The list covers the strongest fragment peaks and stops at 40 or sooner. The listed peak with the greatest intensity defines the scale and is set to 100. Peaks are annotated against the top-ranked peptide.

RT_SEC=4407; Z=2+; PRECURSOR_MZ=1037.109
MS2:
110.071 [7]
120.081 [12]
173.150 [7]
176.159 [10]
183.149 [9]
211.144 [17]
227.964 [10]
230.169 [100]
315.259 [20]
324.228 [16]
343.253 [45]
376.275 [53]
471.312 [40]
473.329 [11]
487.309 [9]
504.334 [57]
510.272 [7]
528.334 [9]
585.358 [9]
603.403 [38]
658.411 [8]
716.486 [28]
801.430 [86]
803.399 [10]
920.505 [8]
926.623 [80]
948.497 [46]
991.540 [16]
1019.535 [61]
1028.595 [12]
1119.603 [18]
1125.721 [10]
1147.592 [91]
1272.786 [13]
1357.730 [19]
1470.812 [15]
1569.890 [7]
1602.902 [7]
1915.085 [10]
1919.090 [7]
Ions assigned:
y(1): 376.275
y(2): 504.334
y(3): 603.403
y(4): 716.486
y(6): 926.623
y(8): 1125.721
y(9): 1272.786
y(13): 1602.902
b(1): 343.253
b(2): 471.312
b(3): 528.334
b(4): 585.358
b(6): 801.430
b(7): 948.497
b(8): 1019.535
b(9): 1147.592
b(11): 1357.730
b(12): 1470.812
b(13): 1569.890
y(2)-NH3: 487.309
a(1): 315.259
a(7): 920.505
a(8): 991.540
a(9): 1119.603
precursor-NH3++: 1028.595
int. PL-CO: 183.149
int. PL: 211.144
int. PLL: 324.228
imm(F): 120.081
cleaved tag: 230.169
Candidate sequences:
1. (tmt)-LQGGTDFAQPLLVQK(tmt) - high, 99%
Bonds covered: 12 of 14 | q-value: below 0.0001 | Protein match: PDZ and LIM domain protein Zasp (Zasp52, A1ZA47) | Protein positions: 23-37 | Organism: Drosophila melanogaster | Observed mass: 2072.203 Da | Residues the ladder does not order: T5-D6, P10-L11

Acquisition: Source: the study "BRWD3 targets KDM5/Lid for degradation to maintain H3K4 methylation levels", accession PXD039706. This sample is of Drosophila melanogaster origin. Conditions of this sample: material: embryos; time: 18-24 h after egg laying; extract: anti-HA immunoprecipitation; mixed conditions: BRWD3-HA IP and Oregon-R control IP, 3 replicates each. The proteins were cleaved with trypsin. Acquisition details: instrument Orbitrap Fusion, fragmentation HCD.